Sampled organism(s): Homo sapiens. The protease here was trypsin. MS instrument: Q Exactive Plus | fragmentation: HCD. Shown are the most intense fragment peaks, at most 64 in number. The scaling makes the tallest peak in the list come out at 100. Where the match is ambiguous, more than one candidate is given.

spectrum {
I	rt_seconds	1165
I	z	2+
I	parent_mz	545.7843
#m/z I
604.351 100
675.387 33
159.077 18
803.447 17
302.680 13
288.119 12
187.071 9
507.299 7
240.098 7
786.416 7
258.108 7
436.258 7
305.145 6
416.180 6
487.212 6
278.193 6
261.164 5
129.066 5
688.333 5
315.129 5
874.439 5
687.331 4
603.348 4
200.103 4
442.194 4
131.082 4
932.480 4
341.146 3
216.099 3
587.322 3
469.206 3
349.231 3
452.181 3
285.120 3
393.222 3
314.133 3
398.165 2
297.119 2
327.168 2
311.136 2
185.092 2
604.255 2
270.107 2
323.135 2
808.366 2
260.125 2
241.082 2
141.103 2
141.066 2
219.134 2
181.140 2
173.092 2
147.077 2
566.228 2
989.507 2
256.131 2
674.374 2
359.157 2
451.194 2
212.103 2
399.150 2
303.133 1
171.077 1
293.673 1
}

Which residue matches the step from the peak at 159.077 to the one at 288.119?
The distance between the peaks is 129.042, which fits the residue mass of glutamate (E), 129.043.

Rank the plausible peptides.
TGEQAPASAPR[Label:13C(6)]
Confidence in the match: high

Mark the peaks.
181.140 y(1) | 278.193 y(2) | 349.231 y(3) | 436.258 y(4) | 507.299 y(5) | 604.351 y(6) | 302.680 y(6)²⁺ | 675.387 y(7) | 803.447 y(8) | 932.480 y(9) | 989.507 y(10) | 159.077 b(2) | 288.119 b(3) | 416.180 b(4) | 487.212 b(5) | 261.164 y(2)-NH3 | 587.322 y(6)-NH3 | 293.673 y(6)-H2O²⁺ | 786.416 y(8)-NH3 | 393.222 y(8)-H2O²⁺ | 141.066 b(2)-H2O | 270.107 b(3)-H2O | 398.165 b(4)-H2O | 399.150 b(4)-NH3 | 469.206 b(5)-H2O | 131.082 a(2) | 260.125 a(3) | 187.071 GE internal | 200.103 QA internal | 240.098 EQ-H2O internal | 256.131 PAS internal | 258.108 EQ internal | 297.119 GEQ-H2O internal | 315.129 GEQ internal | 327.168 APAS internal

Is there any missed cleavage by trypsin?
None present.

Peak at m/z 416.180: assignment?
m/z 416.180 is labelled b(4), which refers to the first 4 residues (TGEQ), charge 1+.

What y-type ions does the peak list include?
y1, y2, y3, y4, y5, y6, y7, y8, y9 and y10.